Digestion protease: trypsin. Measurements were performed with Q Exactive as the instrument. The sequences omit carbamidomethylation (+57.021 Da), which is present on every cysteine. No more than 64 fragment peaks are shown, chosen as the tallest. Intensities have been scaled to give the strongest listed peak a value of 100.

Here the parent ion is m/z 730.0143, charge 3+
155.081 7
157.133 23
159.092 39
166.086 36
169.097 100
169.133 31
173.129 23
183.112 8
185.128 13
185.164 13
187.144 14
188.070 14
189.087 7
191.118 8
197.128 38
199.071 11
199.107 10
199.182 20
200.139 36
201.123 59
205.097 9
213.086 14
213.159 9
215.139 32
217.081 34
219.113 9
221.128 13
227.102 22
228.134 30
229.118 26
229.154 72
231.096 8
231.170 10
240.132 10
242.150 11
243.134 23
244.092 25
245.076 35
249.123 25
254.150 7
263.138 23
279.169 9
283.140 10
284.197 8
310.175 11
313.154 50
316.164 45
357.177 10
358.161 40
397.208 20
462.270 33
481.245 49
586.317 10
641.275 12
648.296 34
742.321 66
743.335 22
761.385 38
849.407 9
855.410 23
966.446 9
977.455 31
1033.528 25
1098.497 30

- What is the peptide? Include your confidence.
  KAFDDAISELDQLTEDSYK, 0.99

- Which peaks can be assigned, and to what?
  742.321: y6; 358.161: internal ELD; 761.385: b7; 200.139: b2; 648.296: b6; 977.455: b9; 1098.497: y9; 855.410: y7; 397.208: y3; 641.275: y5; 310.175: y2; 199.107: y3(2+); 357.177: internal LDQ; 966.446: y8-NH3; 183.112: b2-NH3

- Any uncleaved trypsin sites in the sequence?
  Yes; the enzyme missed 1, after K1.

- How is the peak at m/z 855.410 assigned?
  m/z 855.410 = y7; the last 7 residues (LTEDSYK), charge 1+.